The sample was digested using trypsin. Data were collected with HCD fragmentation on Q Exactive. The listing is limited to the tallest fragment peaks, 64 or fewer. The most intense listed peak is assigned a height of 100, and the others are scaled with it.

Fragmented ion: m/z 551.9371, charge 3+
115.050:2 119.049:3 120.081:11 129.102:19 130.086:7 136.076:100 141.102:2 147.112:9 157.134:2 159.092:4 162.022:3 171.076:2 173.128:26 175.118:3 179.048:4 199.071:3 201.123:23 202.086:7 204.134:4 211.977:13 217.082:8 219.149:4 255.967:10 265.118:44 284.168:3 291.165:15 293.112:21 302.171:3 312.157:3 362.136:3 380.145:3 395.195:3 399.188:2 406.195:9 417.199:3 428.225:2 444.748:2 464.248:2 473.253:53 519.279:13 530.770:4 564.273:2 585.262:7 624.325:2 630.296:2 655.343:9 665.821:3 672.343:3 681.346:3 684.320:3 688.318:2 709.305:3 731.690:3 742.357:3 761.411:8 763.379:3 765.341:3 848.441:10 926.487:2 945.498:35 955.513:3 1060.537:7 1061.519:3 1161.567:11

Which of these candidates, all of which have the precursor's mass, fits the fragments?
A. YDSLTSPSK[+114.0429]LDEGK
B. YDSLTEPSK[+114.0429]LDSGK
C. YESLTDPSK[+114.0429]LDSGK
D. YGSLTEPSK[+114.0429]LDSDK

Option C.

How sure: very strong, 99%
Peaks accounted for:
147.112,y1
204.134,y2
291.165,y3
406.195,y4
519.279,y5
761.411,y6
848.441,y7
945.498,y8
473.253,y8^2
1060.537,y9
530.770,y9^2
1161.567,y10
681.346,y12^2
293.112,b2
380.145,b3
709.305,b6
129.102,y1-H2O
130.086,y1-NH3
464.248,y8-H2O^2
672.343,y12-H2O^2
362.136,b3-H2O
265.118,a2
173.128,int(SL-CO)
199.071,int(ES-H2O)
201.123,int(SL)
217.082,int(ES)
302.171,int(SLT)
417.199,int(SLTD)
655.343,int(PSK[+114.0429]LD)
136.076,immonium Y